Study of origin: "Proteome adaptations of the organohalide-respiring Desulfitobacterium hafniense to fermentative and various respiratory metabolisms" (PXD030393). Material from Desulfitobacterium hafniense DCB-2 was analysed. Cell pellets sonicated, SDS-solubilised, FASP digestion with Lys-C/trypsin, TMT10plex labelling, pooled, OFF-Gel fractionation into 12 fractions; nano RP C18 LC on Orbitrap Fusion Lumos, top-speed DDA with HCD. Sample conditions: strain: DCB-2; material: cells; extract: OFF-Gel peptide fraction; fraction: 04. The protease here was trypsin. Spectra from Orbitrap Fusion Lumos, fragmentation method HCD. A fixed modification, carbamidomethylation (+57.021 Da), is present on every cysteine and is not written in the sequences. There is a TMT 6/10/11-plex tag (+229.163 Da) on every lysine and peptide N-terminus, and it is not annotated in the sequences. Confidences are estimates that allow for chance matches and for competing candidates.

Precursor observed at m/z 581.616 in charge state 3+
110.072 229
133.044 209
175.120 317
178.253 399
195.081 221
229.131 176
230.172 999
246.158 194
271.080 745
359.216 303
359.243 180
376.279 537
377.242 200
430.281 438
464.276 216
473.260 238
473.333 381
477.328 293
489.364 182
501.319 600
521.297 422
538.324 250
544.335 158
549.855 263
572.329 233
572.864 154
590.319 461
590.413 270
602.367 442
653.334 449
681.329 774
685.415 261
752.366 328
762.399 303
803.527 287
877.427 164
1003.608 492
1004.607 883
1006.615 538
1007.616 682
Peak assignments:
* 175.12 = y1
* 246.16 = y2
* 359.24 = y3
* 430.28 = y4
* 501.32 = y5
* 602.37 = y6
* 762.40 = y7
* 877.43 = y8
* 377.24 = b1
* 464.28 = b2
* 521.30 = b3
* 681.33 = b4
* 752.37 = b5
* 229.13 = y2-NH3
* 653.33 = a4
* 133.04 = imm. C(cam)
* 230.17 = cleaved tag
Ranking:
#1 FSGCANDCTAAIAR 0.99
PTMs: only the fixed ones
Explained intensity: 43%
Cleavages seen: 13 of 13
Protein: Sulfite reductase, dissimilatory-type alpha subunit (Dhaf_0252, B8G0Q1)
Protein positions: 204-217
Protein's organism: Desulfitobacterium hafniense